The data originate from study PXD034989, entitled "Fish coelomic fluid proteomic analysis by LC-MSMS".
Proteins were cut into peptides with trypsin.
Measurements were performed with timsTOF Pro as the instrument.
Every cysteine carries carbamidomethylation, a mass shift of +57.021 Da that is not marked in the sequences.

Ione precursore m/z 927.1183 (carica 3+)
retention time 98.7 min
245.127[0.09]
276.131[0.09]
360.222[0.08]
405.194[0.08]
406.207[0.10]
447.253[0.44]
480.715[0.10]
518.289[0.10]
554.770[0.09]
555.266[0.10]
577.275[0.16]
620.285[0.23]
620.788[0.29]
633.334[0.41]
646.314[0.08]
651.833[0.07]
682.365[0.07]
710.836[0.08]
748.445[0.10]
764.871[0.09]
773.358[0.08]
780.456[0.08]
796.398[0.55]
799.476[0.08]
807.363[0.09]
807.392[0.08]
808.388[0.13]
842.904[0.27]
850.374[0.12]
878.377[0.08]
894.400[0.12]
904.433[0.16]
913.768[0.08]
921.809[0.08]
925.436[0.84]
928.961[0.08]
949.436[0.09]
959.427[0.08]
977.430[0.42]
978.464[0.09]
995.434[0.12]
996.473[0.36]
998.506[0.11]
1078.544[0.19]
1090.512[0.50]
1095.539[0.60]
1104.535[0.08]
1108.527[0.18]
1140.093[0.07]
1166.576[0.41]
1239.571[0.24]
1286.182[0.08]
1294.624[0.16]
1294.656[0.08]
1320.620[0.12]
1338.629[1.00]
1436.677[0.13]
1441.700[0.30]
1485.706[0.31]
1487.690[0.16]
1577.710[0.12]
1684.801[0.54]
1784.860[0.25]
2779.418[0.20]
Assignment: VGGGYGSTQSTIMVFQAVAEYWSNVK
Confidence in the match: 0.99
Mods: none
Molecular formula: C125H187N31O39S
Calculated monoisotopic mass: 2778.3323 Da
Precursor error: +0.3 ppm
Intensity explained: 62%
Cleavages seen: 15 of 25
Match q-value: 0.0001
Precursor neutral mass: 2778.333 Da
Order not shown by the fragments: V1-Q9, N24-K26
Explained peaks: {"276.13": "internal-FQ", "360.22": "y3", "447.25": "y4", "633.33": "y5", "796.40": "y6", "807.36": "b9", "894.40": "b10", "925.44": "y7", "977.43": "b11-H2O", "978.46": "y8-H2O", "995.43": "b11", "996.47": "y8", "1090.51": "b12-H2O", "1095.54": "y9", "1108.53": "b12", "1166.58": "y10", "1239.57": "b13", "1294.66": "y11", "1320.62": "b14-H2O", "1338.63": "b14", "1441.70": "y12", "1485.71": "b15", "1684.80": "b17"}